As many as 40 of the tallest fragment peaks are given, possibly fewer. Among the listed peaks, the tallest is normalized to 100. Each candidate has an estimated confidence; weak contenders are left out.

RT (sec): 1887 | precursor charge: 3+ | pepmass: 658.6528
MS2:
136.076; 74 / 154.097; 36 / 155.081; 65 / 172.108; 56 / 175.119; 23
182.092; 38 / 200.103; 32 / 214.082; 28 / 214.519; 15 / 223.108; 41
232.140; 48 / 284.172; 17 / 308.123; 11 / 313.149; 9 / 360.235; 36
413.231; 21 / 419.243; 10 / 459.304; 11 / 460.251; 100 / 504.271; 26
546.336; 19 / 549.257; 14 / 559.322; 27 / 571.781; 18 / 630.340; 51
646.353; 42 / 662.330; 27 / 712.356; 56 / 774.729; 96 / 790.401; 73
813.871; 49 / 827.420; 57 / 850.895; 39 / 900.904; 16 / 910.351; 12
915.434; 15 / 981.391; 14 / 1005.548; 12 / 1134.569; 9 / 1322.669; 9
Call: GSSYGVTSTESYKETLHK (prob. 90%)
Mods: none | Molecular formula: C85H132N22O32 | Precursor error: -0.6 ppm | Share of listed intensity explained: 22% | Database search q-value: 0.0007 | Protein: RNA-binding protein 10 (Rbm10, Q99KG3) | Species: Mus musculus | Measured neutral mass: 1972.937 Da
Identified fragments: 136.076 [imm Y], 214.082 [b3-18], 284.172 [y2], 308.123 [int(SYG)], 712.356 [y12^2], 790.401 [y14^2], 915.434 [y16^2], 1005.548 [y8], 1134.569 [y9], 1322.669 [y11]

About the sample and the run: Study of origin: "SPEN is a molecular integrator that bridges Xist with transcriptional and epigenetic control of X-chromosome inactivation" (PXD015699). The sample was taken from Mus musculus. Sample details: material: nuclear extract; extract: GFP-trap immunoprecipitate. The protease here was trypsin. MS instrument: Q Exactive HF-X | fragmentation: HCD.